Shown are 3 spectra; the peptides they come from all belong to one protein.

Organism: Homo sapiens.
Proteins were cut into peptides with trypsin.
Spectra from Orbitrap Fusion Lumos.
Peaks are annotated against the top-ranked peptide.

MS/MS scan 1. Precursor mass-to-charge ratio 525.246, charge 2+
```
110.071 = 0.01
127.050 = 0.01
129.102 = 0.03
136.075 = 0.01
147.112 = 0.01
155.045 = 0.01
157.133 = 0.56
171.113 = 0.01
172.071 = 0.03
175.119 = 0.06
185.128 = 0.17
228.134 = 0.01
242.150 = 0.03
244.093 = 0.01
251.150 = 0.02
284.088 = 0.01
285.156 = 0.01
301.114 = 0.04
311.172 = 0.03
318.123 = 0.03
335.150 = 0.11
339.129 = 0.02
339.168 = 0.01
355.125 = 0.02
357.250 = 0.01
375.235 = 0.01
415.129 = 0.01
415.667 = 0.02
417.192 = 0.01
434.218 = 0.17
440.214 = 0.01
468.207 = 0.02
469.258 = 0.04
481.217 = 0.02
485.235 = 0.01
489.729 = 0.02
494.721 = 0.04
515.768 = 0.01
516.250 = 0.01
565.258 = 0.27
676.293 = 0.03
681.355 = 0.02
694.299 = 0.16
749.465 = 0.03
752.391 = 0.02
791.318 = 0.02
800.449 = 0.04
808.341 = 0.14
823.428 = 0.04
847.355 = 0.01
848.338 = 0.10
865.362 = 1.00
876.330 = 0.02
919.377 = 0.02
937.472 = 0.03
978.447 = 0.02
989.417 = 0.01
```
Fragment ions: 175.119 is y(1) +R, 335.150 is y(2) +C[Carbamidomethyl], 434.218 is y(3) +V, 565.258 is y(4) +M, 694.299 is y(5) +E, 808.341 is y(6) +N, 865.362 is y(7) +G, 978.447 is y(8) +L, 489.729 is y(8)++, 185.128 is b(2) +AL, 242.150 is b(3) +G, 485.235 is b(5) +NE, 318.123 is y(2)-NH3, 417.192 is y(3)-NH3, 676.293 is y(5)-H2O, 791.318 is y(6)-NH3, 847.355 is y(7)-H2O, 848.338 is y(7)-NH3, 481.217 is y(8)-NH3++, 339.168 is b(4)-NH3, 468.207 is b(5)-NH3, 157.133 is a(2), 171.113 is int(LG), 172.071 is int(GN), 244.093 is int(NE), 285.156 is int(LGN), 301.114 is int(GNE)
Rank 1: ALGNEMVC[Carbamidomethyl]R
Probability correct: 0.99

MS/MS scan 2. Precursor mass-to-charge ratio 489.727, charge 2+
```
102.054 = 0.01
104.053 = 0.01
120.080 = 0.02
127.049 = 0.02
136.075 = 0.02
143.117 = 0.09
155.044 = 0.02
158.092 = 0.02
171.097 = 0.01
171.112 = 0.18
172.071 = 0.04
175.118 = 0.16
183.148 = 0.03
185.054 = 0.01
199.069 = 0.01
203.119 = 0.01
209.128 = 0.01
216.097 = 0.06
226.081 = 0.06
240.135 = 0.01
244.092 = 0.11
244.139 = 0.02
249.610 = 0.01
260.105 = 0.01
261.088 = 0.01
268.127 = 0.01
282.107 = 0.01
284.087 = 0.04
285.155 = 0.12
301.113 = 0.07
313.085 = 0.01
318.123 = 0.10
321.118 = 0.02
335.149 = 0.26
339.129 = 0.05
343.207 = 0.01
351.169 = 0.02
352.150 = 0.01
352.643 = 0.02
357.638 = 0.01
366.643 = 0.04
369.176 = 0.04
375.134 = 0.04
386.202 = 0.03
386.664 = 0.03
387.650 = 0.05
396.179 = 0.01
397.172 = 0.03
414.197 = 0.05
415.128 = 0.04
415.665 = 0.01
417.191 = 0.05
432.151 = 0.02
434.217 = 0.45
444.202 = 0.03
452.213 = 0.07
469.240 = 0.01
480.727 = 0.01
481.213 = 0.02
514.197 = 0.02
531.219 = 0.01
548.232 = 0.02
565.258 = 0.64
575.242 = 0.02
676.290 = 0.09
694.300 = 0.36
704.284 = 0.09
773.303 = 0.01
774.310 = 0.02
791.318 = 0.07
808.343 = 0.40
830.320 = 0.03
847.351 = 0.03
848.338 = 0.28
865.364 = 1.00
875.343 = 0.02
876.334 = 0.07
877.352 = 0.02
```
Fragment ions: 175.118 is y(1) +R, 335.149 is y(2) +C[Carbamidomethyl], 434.217 is y(3) +V, 565.258 is y(4) +M, 694.300 is y(5) +E, 808.343 is y(6) +N, 865.364 is y(7) +G, 171.112 is b(2) +LG, 285.155 is b(3) +N, 414.197 is b(4) +E, 158.092 is y(1)-NH3, 318.123 is y(2)-NH3, 417.191 is y(3)-NH3, 548.232 is y(4)-NH3, 676.290 is y(5)-H2O, 791.318 is y(6)-NH3, 847.351 is y(7)-H2O, 848.338 is y(7)-NH3, 268.127 is b(3)-NH3, 397.172 is b(4)-NH3, 143.117 is a(2), 386.202 is a(4), 481.213 is precursor-NH3++, 172.071 is int(GN), 216.097 is int(NE-CO), 226.081 is int(NE-H2O), 244.092 is int(NE), 260.105 is int(VC[Carbamidomethyl]), 261.088 is int(EM), 301.113 is int(GNE), 375.134 is int(NEM), 432.151 is int(GNEM), 102.054 is imm E, 104.053 is imm M
Rank 1: LGNEMVC[Carbamidomethyl]R
Probability correct: 0.99

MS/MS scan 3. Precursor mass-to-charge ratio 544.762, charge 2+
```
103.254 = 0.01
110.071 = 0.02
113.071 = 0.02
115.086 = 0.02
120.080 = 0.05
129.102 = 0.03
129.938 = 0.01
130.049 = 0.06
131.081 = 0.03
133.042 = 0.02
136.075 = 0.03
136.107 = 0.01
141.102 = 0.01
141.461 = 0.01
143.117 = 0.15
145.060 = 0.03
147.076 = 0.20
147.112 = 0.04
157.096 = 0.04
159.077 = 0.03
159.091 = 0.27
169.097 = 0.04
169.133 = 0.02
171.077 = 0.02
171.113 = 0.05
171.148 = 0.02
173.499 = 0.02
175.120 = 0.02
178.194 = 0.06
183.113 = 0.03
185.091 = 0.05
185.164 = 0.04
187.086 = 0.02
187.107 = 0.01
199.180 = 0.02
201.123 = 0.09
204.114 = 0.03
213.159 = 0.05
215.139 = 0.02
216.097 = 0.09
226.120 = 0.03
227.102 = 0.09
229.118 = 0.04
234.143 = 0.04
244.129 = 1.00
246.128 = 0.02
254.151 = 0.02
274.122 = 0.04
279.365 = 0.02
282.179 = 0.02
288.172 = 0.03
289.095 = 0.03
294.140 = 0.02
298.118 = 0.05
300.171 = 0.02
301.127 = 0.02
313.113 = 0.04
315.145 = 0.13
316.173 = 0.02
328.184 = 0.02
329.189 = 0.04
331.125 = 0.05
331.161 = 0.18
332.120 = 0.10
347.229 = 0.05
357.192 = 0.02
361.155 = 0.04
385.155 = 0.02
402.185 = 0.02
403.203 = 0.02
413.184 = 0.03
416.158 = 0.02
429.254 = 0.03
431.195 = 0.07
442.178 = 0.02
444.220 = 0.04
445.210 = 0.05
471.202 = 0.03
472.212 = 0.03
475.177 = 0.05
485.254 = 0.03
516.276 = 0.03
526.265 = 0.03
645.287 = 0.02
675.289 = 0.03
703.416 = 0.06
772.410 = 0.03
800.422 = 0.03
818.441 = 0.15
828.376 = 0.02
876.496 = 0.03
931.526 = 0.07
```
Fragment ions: 147.076 is y(1) +Q, 244.129 is y(2) +P, 331.161 is y(3) +S, 171.113 is b(2) +GI, 357.192 is b(3) +W, 485.254 is b(4) +Q, 645.287 is b(5) +C[Carbamidomethyl], 130.049 is y(1)-NH3, 226.120 is y(2)-H2O, 227.102 is y(2)-NH3, 828.376 is b(7)-NH3, 143.117 is a(2), 157.096 is int(SP-CO), 183.113 is int(LS-H2O), 185.091 is int(SP), 201.123 is int(LS), 246.128 is int(C[Carbamidomethyl]L-CO), 274.122 is int(C[Carbamidomethyl]L), 289.095 is int(QC[Carbamidomethyl]), 300.171 is int(IW), 315.145 is int(WQ), 361.155 is int(C[Carbamidomethyl]LS), 475.177 is int(WQC[Carbamidomethyl]), 133.042 is imm C(cam), 159.091 is imm W
Rank 1: GIWQC[Carbamidomethyl]LSPQ
Probability correct: 0.99

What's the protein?
RPE-retinal G protein-coupled receptor (RGR, P47804).

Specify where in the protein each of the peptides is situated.
ALGNEMVCR (266-274), LGNEMVCR (267-274), GIWQCLSPQ (275-283).

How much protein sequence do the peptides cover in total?
18/291 residues (6%).